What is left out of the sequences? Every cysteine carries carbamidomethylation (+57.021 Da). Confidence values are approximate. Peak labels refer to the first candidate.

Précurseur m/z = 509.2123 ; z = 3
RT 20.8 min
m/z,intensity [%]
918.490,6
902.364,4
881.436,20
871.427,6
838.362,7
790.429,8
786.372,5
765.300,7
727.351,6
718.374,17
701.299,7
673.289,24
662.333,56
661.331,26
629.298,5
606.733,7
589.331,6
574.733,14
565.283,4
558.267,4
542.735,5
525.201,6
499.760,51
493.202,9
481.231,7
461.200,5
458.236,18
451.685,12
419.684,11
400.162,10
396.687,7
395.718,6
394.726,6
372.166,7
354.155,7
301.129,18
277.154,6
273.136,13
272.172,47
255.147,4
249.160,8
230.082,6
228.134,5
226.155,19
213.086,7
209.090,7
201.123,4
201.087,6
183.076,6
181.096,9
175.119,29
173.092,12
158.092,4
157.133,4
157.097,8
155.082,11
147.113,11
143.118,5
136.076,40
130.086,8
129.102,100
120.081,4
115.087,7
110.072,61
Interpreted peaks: 110.07 [imm H], 136.08 [imm Y], 158.09 [y1-NH3], 173.09 [a2], 175.12 [y1], 181.10 [y3 2+], 183.08 [b2-H2O], 201.09 [b2], 372.17 [b6-H2O 2+], 419.68 [y7-CH4SO 2+], 451.69 [y7 2+], 458.24 [y4], 493.20 [y8-CH4SO 2+], 525.20 [y8 2+], 574.73 [y9-CH4SO 2+], 606.73 [y9 2+], 701.30 [y6-CH4SO], 765.30 [y6], 838.36 [y7-CH4SO], 902.36 [y7]
ID: EAIYM[Oxidation]HCM[Oxidation]PADR
Estimated probability: 0.99
Runners-up: -
Modified residues: oxidation on M5 and oxidation on M8
Calculated mass: 1524.6160 Da
Precursor mass error: -0.6 ppm
Share of listed intensity explained: 32%
Backbone bonds with an ion: 8 of 11
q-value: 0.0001
Protein match: Ornithine carbamoyltransferase (Moth_1996, Q2RGZ7)
Position in protein: 279-290
Measured neutral mass: 1524.615 Da
Residues whose order the peaks leave open: E1-A2, C7-M8, A10-D11

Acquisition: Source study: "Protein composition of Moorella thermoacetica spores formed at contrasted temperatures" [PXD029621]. Organism(s): Moorella thermoacetica ATCC 39073. Conditions of this sample: strain: ATCC 39073; material: spores; treatment: sporulation at 55 °C; medium: meat liver agar; extract: total spore protein extract. Proteins were cut into peptides with trypsin. Fragment spectra were generated by HCD and measured on Exactive Plus.